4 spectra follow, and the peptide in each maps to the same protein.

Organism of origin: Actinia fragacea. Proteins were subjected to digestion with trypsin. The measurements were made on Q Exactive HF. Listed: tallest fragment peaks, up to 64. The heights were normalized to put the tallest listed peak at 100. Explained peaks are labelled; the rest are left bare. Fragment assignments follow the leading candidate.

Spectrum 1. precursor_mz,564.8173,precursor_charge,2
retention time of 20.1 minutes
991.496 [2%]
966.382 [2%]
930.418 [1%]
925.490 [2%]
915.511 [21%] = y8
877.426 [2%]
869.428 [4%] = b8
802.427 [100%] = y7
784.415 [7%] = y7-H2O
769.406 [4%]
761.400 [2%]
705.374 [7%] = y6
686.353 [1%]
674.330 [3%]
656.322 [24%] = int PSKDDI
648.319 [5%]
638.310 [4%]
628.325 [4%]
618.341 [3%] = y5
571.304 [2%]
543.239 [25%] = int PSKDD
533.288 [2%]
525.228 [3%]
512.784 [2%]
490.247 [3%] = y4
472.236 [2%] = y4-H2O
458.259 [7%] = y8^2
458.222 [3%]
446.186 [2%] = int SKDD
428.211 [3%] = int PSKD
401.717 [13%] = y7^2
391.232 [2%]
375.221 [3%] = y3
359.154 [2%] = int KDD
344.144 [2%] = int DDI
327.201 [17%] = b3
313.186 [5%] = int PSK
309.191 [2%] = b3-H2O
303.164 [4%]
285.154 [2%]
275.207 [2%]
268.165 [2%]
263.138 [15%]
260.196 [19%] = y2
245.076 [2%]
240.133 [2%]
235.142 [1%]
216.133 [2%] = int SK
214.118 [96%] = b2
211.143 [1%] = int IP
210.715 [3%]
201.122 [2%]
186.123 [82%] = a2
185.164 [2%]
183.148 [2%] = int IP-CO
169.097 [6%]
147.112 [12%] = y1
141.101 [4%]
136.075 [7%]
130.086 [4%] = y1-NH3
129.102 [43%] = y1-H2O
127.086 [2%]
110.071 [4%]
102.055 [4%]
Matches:
  NVIPSKDDIK | confident
Probable co-eluting peptide: KVDDLNEDLDEEKK [z=3] - 275.207: y2, 458.222: b4, 533.288: y4, 571.304: b5, 648.319: y5, 761.400: y6

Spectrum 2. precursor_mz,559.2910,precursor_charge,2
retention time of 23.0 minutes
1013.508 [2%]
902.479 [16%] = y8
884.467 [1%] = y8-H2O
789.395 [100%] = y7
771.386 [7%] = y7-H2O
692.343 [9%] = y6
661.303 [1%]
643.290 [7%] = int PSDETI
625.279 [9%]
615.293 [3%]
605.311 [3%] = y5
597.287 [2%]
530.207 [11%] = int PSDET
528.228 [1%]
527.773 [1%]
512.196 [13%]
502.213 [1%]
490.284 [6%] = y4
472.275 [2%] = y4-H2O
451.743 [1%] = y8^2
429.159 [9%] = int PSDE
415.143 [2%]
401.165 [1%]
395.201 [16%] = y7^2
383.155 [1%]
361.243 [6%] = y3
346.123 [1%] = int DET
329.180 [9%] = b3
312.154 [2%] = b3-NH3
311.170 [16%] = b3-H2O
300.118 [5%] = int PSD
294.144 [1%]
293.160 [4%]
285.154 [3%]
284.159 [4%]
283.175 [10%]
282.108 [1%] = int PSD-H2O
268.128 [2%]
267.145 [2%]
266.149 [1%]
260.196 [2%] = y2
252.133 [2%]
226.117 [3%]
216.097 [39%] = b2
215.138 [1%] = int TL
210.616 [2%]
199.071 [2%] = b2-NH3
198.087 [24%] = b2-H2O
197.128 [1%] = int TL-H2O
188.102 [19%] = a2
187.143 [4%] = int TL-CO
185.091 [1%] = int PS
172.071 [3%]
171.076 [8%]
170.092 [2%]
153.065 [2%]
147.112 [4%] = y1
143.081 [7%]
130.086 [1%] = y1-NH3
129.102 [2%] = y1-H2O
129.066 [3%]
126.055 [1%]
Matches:
  NTLPSDETIK | confident

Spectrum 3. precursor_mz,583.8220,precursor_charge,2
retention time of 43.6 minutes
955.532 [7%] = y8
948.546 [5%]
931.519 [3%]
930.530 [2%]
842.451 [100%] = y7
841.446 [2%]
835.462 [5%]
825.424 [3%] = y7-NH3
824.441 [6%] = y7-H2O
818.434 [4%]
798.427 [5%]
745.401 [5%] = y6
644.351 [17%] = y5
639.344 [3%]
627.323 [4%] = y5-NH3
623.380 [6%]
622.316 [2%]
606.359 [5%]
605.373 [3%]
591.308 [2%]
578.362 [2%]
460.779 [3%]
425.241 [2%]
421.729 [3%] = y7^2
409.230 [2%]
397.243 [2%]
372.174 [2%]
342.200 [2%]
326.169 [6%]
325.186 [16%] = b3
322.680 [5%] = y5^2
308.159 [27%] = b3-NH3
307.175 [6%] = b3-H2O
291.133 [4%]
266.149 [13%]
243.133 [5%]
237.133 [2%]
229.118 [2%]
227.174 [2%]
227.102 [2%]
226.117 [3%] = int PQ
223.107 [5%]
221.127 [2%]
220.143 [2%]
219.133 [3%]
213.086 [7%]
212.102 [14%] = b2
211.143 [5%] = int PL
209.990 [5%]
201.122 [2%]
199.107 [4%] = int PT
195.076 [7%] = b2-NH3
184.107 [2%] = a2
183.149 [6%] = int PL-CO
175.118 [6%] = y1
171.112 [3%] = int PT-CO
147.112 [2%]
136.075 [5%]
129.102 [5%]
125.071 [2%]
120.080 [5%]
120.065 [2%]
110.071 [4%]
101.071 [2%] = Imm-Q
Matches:
  NPLPTPQMLR | confident

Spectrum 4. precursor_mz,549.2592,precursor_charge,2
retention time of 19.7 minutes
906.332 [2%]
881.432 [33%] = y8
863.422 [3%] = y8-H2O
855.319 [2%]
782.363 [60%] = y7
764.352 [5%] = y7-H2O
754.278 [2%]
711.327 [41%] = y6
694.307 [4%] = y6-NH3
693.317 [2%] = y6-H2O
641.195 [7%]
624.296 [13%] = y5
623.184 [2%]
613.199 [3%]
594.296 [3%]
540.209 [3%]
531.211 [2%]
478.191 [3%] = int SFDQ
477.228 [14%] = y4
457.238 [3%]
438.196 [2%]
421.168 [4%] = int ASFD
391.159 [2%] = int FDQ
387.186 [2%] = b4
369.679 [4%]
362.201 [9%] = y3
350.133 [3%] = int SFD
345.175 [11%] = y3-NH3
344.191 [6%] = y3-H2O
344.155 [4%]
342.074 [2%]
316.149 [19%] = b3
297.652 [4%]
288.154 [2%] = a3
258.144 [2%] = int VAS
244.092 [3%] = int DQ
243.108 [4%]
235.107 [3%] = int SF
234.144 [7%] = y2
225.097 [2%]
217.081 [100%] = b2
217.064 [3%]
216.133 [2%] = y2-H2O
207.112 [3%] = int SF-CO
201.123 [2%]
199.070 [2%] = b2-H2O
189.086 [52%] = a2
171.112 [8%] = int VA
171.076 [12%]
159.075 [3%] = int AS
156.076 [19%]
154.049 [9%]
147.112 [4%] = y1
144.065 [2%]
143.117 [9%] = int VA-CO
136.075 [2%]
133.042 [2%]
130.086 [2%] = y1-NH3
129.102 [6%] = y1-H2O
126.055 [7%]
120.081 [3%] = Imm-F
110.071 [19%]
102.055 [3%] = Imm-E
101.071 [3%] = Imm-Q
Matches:
  SEVASFDQSK | confident

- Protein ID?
  Microtubule-associated protein futsch-like (LOC116298974, A0A6P8ICI1, Actinia tenebrosa).

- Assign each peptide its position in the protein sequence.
  NTLPSDETIK (28-37), NPLPTPQMLR (181-190), SEVASFDQSK (278-287), NVIPSKDDIK (297-306).

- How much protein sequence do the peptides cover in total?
  40 of 348 residues; coverage 11%.